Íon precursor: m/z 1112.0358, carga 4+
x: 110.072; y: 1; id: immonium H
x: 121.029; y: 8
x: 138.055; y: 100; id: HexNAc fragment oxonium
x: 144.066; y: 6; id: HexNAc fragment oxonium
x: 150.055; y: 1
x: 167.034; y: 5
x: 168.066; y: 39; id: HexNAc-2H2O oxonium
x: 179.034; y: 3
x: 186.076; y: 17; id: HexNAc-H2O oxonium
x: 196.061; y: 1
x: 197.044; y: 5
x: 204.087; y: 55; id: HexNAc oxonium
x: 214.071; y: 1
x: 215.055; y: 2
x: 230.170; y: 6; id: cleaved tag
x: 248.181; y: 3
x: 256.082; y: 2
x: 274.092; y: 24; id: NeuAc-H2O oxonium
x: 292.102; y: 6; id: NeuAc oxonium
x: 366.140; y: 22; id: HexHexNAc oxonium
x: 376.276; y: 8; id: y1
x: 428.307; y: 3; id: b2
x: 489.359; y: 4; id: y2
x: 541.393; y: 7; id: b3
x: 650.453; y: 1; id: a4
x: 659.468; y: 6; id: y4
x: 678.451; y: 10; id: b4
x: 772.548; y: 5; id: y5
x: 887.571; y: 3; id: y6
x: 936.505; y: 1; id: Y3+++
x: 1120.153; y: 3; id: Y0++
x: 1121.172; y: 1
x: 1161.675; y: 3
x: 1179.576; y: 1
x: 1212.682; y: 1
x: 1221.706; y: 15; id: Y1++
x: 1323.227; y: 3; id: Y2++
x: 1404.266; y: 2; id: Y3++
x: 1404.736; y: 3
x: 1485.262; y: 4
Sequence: [+229.1629]-VVLHPN[+2204.7724]YSNVDIGLIK[+229.1629] selected as M+1 - 0.90
Modified residues: a TMT 6/10/11-plex tag on the N-terminus, an N-glycan of composition HexNAc4Hex5NeuAc2 on N6 and a TMT 6/10/11-plex tag on K16
Matched intensity: 89%
Cleavages seen: 8 of 15
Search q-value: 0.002
Observed mass: 4444.114 Da (M+1 peak)

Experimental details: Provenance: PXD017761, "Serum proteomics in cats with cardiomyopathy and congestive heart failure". Sample species: Felis catus. Experimental condition: material: serum. Digest: trypsin. Instrument = Q Exactive.